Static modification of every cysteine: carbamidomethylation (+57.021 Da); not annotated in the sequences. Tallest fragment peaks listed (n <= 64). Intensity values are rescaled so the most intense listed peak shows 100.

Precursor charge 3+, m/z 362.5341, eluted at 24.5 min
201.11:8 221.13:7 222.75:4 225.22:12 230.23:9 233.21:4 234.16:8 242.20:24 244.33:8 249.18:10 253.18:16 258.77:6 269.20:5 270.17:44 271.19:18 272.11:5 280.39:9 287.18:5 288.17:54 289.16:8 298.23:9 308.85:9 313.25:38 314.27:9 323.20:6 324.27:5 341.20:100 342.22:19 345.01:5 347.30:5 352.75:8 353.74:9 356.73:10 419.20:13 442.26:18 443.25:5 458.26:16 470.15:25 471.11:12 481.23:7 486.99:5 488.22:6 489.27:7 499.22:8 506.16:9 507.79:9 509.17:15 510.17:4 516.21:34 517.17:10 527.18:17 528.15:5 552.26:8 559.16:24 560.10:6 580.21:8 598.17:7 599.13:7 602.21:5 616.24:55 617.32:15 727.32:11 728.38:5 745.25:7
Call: RIAEGAS(-h2o)MLR
Probability correct: 85%
Next best: none close
PTMs: dehydration on S7
Formula: C45H80N16O13S
Error: -0.6 ppm
Share of listed intensity explained: 57%
Bond coverage: 7 of 9
From protein: Pyridoxal 5'-phosphate synthase subunit PdxS (pdxS, P37527)
Protein positions: 138-147
Precursor neutral mass: 1084.580 Da
Fragment annotation: [(242.20, "a2"), (270.17, "b2"), (280.39, "y5 2+"), (288.17, "y2"), (308.85, "y6 2+"), (313.25, "a3"), (323.20, "b3-H2O"), (341.20, "b3"), (356.73, "prec-H2O 3+"), (419.20, "y3"), (442.26, "a4"), (470.15, "b4 or y4-H2O"), (488.22, "y4"), (527.18, "b5"), (528.15, "b5 isotope"), (559.16, "y5"), (560.10, "y5 isotope"), (616.24, "y6"), (617.32, "y6 isotope"), (727.32, "y7-H2O"), (728.38, "y7-H2O isotope"), (745.25, "y7")]

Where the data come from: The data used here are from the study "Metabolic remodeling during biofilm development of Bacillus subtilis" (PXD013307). organism=Bacillus subtilis subsp. subtilis NCIB 3610 = ATCC 6051 = DSM 10. Conditions of this sample: strain: NCIB 3610; material: pellicle biofilm cells; time: 28 h. The peptides come from proteins digested with trypsin. How were the ions fragmented? By HCD. Fragment m/z values are accurate only to about 0.5.